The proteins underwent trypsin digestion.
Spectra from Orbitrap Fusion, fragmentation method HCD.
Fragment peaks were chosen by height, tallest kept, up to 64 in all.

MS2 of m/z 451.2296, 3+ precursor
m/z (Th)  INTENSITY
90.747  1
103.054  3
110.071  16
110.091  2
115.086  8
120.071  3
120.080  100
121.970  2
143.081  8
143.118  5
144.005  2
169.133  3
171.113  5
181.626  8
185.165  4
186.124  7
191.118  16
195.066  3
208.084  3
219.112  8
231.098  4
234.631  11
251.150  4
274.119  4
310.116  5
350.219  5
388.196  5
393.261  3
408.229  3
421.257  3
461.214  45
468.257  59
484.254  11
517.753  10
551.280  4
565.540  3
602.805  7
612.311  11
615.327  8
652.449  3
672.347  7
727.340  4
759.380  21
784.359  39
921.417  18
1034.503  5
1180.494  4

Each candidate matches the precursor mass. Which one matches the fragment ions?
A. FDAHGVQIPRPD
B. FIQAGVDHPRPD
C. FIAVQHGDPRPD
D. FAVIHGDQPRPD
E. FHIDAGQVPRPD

Option: D; peptide: FAVIHGDQPRPD.

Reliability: almost certain
Marked peaks: 110.07 H immonium | 120.08 F immonium | 143.12 int(AV-CO) | 171.11 int(AV) | 191.12 a2 | 219.11 b2 | 231.10 y2 | 251.15 int(IH) | 310.12 int(HGD) | 350.22 int(VIH) | 421.26 int(AVIH) | 461.21 y8(2+) | 484.25 y4 | 517.75 y9(2+) | 602.81 y11(2+) | 612.31 y5 | 727.34 y6 | 784.36 y7 | 921.42 y8 | 1034.50 y9